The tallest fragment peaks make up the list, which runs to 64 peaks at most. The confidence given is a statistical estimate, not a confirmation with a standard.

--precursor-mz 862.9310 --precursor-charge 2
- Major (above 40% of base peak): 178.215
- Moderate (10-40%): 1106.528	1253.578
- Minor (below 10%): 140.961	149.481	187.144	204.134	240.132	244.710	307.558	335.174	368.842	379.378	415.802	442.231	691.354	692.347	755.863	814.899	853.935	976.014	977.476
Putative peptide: TIEKFEK(+114.04)EAAEMGK
Chance of being right: 0.99
Competing matches: none in contention
Mods: a diglycine remnant of ubiquitin on K7; Elemental formula: C74H121N19O26S; Theoretical neutral mass: 1723.8451 Da; Explained intensity: 29%; Backbone bonds with an ion: 7 of 13; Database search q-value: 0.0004; Observed mass: 1723.847 Da; Residues whose order the peaks leave open: T1-I2, K7-E11, G13-K14
Marked peaks: 204.134 [y(2)]; 335.174 [y(3)]; 977.476 [y(8)]; 1106.528 [y(9)]; 1253.578 [y(10)]; 691.354 [y(11)^2]; 755.863 [y(12)^2]; 187.144 [a(2)]; 853.935 [precursor-H2O^2]

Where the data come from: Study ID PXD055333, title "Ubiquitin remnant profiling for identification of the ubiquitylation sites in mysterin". The sample under study is from Homo sapiens. Experimental condition: strain: HEK293T; material: cells; extract: K-ε-GG ubiquitin remnant peptide enrichment. Cleavage enzyme: trypsin. Fragmentation: HCD; instrument: Orbitrap Fusion Lumos.